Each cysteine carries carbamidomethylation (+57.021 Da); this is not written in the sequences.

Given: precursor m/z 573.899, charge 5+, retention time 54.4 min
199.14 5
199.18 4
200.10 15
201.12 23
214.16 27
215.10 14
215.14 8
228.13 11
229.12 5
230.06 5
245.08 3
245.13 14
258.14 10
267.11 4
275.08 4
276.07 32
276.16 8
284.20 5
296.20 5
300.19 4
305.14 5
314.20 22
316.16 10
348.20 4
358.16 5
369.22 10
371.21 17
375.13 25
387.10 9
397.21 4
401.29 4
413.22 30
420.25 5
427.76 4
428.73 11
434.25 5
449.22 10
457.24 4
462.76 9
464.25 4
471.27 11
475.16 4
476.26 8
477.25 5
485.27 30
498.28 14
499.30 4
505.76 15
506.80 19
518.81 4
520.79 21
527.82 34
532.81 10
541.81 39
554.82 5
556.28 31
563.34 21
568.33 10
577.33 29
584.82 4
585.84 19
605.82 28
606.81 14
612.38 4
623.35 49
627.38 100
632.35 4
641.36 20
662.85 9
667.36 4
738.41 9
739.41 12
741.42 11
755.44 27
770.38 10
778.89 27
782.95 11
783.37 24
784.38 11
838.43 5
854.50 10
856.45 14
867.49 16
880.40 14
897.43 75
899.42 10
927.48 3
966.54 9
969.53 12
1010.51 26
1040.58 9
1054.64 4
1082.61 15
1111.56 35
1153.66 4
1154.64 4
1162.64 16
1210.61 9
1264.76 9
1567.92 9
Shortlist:
1. RVDKLEDLLAQCDVVTINCPLHEK [0.99]
PTMs: only the fixed ones; Bond coverage: 17 of 23
Fragment ions:
ion	m/z
VV internal	199.14
AQ internal	200.10
VT internal	201.12
VD internal	215.10
TI internal	215.14
IN internal	228.13
DL internal	229.12
ED internal	245.08
y2-H2O	258.14
HE internal	267.11
NC internal	275.08
CD internal	276.07
y2	276.16
VVT internal	300.19
PLH internal	348.20
LED internal	358.16
b3	371.21
CDV internal	375.13
y3	413.22
b7^2	428.73
y7^2	449.22
AQCD internal	475.16
b8-H2O^2	476.26
PLHE internal	477.25
b8^2	485.27
b4	499.30
y8^2	505.76
b9-H2O^2	532.81
b9^2	541.81
y9^2	556.28
b10-H2O^2	568.33
b10^2	577.33
y10^2	605.82
b5	612.38
y5	623.35
b11-H2O^2	632.35
b11^2	641.36
b6	741.42
b13-NH3^2	770.38
b13^2	778.89
b7-H2O	838.43
b7	856.45
y7-NH3	880.40
y7	897.43
b8	969.53
y8	1010.51
b9	1082.61
y9	1111.56
b10	1153.66

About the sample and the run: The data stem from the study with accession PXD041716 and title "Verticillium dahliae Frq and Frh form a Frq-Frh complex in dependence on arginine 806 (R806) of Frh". Organism(s): Verticillium dahliae JR2. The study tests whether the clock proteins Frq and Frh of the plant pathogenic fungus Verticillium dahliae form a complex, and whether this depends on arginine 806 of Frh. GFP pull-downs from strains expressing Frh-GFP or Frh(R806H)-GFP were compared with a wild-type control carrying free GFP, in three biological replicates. Sample conditions: strain: JR2; material: mycelium; medium: simulated xylem medium (liquid); time: 2 days. The proteins were cleaved with trypsin. Spectra were acquired by HCD fragmentation; the instrument was Q Exactive HF.